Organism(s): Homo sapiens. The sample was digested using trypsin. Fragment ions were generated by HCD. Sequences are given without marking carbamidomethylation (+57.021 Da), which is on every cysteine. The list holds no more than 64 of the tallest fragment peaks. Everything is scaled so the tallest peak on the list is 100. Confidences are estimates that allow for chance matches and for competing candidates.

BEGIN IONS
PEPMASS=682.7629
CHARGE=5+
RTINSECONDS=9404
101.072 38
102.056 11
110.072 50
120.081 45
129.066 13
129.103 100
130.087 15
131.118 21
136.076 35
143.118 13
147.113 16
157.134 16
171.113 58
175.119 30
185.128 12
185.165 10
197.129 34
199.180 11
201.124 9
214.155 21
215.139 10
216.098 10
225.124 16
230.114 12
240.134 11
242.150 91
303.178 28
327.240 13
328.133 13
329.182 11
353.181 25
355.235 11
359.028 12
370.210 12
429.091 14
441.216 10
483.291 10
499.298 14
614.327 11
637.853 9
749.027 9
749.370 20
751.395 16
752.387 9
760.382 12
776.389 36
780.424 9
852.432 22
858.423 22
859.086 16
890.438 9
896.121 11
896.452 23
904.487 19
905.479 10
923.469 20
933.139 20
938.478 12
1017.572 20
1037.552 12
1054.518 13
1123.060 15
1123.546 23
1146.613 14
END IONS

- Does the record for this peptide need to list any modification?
  No, nothing to report.

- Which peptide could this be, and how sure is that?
  1) IGALQLQLSQLHEQCSSLEKELKSEKEQR: 99%

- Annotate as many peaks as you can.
  y1 = 175.12; y2 = 303.18; y6 = 776.39; y7 = 904.49; y8 = 1017.57; y9 = 1146.61; y10++ = 637.85; y17++ = 1054.52; y18++ = 1123.06; y18+++ = 749.03; y21+++ = 858.42; y22+++ = 896.12; b2 = 171.11; b3 = 242.15; b4 = 355.24; b5 = 483.29; b14++ = 780.42; b17-H2O++ = 938.48; a2 = 143.12; a3 = 214.16; a4 = 327.24; QLS internal = 329.18; QLQ internal = 370.21; imm Q = 101.07; imm E = 102.06; imm H = 110.07; y22+++ isotope = 896.45